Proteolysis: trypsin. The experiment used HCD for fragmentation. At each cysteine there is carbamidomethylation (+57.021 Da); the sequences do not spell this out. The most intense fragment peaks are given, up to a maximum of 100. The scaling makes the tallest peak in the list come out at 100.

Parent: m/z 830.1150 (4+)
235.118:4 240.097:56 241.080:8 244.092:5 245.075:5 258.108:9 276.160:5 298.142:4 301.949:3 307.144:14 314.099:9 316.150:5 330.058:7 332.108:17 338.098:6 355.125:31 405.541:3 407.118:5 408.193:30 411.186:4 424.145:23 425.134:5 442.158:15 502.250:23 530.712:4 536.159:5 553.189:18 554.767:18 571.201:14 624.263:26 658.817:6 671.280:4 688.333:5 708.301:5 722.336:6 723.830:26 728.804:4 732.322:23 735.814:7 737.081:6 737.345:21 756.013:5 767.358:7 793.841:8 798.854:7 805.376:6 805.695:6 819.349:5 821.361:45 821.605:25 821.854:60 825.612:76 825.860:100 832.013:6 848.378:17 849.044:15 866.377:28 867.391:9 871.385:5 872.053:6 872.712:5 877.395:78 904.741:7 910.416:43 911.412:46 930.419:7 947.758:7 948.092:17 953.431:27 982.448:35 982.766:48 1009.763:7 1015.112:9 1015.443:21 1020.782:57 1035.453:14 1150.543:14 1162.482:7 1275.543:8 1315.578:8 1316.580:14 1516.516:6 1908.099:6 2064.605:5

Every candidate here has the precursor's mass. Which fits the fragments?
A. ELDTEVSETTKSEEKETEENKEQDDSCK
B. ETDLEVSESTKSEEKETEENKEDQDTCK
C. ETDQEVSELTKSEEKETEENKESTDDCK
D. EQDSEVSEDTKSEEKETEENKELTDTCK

Option D.

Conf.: very high
Peak assignments: y_2 = 307.144, y_3 = 408.193, y_5 = 624.263, y_6 = 737.345, y_7 = 866.377, y_9^2 = 554.767, y_13^2 = 798.854, y_17^2 = 1035.453, y_20^3 = 805.376, y_21^3 = 848.378, y_22^2 = 1315.578, y_22^3 = 877.395, y_23^3 = 910.416, y_24^3 = 953.431, y_25^3 = 982.448, y_25^4 = 737.081, y_26^3 = 1020.782, b_2 = 258.108, b_20^2 = 1162.482, b_2-H2O = 240.097, b_2-NH3 = 241.080, b_3-H2O = 355.125, b_4-H2O = 442.158, b_5-H2O = 571.201, precursor-H2O^4 = 825.612, precursor-NH3^4 = 825.860, internal QD = 244.092, internal ED = 245.075, internal SEV-H2O = 298.142, internal DSE-H2O = 314.099, internal SEV = 316.150, internal DSE = 332.108